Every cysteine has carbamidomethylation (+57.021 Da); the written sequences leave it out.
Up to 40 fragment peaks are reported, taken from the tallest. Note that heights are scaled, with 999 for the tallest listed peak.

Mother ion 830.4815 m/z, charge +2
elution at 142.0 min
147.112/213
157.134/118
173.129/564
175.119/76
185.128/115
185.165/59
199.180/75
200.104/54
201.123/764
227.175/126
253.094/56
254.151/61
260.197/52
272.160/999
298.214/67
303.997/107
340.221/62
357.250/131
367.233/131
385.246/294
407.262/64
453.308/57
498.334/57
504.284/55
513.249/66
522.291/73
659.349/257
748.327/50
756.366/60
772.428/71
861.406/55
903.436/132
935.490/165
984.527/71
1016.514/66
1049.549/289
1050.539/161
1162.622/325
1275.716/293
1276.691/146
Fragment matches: 147.112 [y1], 260.197 [y2], 407.262 [y3], 522.291 [y4], 659.349 [y5], 772.428 [y6], 935.490 [y7], 1049.549 [y8], 1162.622 [y9], 1275.716 [y10], 201.123 [b2], 272.160 [b3], 385.246 [b4], 498.334 [b5], 504.284 [y4-H2O], 254.151 [b3-H2O], 367.233 [b4-H2O], 173.129 [a2], 357.250 [a4], 157.134 [internal LA-CO], 185.128 [internal LA], 199.180 [internal LL-CO], 227.175 [internal LL], 253.094 [internal HD], 298.214 [internal LAL]
Shortlist:
#1 SLALLLNYLHDFLK (0.99)
Calculated mass: 1658.9396 Da
Bond coverage: 12 of 13
Taxon: Homo sapiens
Precursor neutral mass: 1658.948 Da
Order not shown by the fragments: S1-L2

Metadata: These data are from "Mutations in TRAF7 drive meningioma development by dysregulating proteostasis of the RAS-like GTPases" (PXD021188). The sample is from Homo sapiens. Experimental condition: material: primary meningeal cells; extract: tryptic digest, total proteome. The digesting enzyme was trypsin. Instrument of acquisition: Q Exactive HF.